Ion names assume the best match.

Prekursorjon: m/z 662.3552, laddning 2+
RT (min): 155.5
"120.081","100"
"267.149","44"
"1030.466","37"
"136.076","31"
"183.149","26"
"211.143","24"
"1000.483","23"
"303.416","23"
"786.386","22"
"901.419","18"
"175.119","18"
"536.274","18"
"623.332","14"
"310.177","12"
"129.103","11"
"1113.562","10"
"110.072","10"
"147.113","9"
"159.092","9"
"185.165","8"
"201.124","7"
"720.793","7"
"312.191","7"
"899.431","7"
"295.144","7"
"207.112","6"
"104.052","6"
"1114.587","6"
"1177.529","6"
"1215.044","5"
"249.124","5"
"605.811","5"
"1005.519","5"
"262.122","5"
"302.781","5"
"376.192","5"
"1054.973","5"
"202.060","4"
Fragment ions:
* 147.113 = y1
* 310.177 = y2
* 536.274 = y4
* 899.431 = y7
* 1000.483 = y8
* 1113.562 = y9
* 605.811 = y10(2+)
* 211.143 = b2
* 129.103 = y1-H2O
* 183.149 = a2
* 312.191 = internal PLT
* 120.081 = F immonium
* 136.076 = Y immonium
Likeliest peptide: IPLTICFPEYK
Reliability: high
PTMs: none
Elemental formula: C64H98N12O16S
Mass error: +1.1 ppm
Bonds covered: 7 of 10
Observed mass: 1322.696 Da

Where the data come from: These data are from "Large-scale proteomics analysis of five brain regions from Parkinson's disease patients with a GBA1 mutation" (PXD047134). Sample from Homo sapiens. Conditions of this sample: material: brain tissue; clinical group: idiopathic Parkinson's disease. Proteins were proteolysed with trypsin. Spectra were recorded on Q Exactive HF using HCD fragmentation.